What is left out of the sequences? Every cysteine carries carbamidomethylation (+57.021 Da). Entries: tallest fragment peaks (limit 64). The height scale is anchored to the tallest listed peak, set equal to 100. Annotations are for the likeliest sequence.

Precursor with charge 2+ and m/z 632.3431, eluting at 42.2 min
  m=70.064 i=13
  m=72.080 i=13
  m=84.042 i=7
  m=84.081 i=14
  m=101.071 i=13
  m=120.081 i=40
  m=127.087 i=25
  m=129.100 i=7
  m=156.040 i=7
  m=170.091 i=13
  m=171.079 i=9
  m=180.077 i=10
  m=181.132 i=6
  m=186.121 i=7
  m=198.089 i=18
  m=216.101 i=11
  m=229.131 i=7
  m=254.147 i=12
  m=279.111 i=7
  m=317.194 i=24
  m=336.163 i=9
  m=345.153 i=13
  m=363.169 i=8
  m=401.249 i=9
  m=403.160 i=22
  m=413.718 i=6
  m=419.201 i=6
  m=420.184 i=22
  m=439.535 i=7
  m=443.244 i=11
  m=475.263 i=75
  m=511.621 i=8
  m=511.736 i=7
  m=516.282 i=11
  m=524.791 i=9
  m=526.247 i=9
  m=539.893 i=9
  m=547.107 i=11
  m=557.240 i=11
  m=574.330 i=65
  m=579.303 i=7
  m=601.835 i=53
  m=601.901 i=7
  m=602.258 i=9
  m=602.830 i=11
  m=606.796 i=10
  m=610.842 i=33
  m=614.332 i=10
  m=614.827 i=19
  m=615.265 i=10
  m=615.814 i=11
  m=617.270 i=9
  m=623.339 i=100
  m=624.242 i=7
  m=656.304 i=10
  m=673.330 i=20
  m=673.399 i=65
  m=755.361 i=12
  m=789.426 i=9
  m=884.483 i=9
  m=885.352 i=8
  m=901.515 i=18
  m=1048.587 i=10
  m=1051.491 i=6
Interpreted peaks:
ion	m/z
y3	317.19
y5	475.26
y6	574.33
y7	673.40
y9	901.52
y10	1048.59
y10^2	524.79
b2	216.10
b3	363.17
b4	420.18
b7	789.43
y2-NH3	229.13
y9-NH3	884.48
y10-NH3^2	516.28
b2-H2O	198.09
b3-H2O	345.15
b4-NH3	403.16
b6-NH3	673.33
a1	101.07
p-H2O^2	623.34
immonium V	72.08
immonium F	120.08
Likeliest peptide: QSFGK[Carbamyl]VVGTAAR
Estimated probability: 90%
Modifications: carbamylation on K5; Calculated monoisotopic mass: 1262.6731 Da; Intensity explained: 55%; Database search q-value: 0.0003; Source protein: Large ribosomal subunit protein uL16 (rplP, I3R1S5); Protein's organism: Haloferax mediterranei; Measured neutral mass: 1262.672 Da; Order taken from the database: Q1-S2, G8-T9, A10-R12

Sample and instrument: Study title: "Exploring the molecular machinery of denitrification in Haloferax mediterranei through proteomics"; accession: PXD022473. This sample is of Haloferax mediterranei ATCC 33500 origin. Enzyme used for proteolysis: trypsin. Ion dissociation was performed by CID.